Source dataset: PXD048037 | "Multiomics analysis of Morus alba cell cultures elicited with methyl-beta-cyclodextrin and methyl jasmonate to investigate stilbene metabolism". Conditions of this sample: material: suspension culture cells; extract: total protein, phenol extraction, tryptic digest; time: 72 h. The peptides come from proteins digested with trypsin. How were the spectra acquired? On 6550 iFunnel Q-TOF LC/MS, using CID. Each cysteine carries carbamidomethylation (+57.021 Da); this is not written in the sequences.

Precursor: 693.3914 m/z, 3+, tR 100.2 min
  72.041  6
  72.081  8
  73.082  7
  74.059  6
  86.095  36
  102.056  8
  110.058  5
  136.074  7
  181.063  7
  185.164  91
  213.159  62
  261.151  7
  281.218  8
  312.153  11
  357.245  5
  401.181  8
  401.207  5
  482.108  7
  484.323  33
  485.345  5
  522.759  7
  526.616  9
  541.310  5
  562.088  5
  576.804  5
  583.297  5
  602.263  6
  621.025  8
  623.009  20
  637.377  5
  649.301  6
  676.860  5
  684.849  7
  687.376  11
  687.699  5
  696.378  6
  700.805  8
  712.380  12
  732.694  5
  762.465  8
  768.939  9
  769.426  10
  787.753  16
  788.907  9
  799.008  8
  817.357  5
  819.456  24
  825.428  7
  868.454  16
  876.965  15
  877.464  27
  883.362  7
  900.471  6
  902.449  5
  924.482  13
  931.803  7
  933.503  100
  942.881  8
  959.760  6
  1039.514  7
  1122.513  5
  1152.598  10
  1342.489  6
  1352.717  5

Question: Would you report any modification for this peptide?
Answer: No reportable modification.

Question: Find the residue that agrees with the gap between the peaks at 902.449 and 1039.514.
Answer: A difference of 137.065 is observed; it matches histidine (H), residue mass 137.059.

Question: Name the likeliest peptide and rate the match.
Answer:
1. LVLDTLASILHSESDPLVR	99%

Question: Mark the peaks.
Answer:
72.08,imm. V
74.06,imm. T
86.10,imm. L/I
102.06,imm. E
185.16,a2
213.16,b2
484.32,y4
576.80,y10^2
676.86,y12^2
687.38,precursor-H2O^3
712.38,y13^2
788.91,b15-H2O^2
876.97,y16^2
877.46,y16^2+i
902.45,y8
933.50,y17^2
1039.51,y9
1152.60,y10
1352.72,y12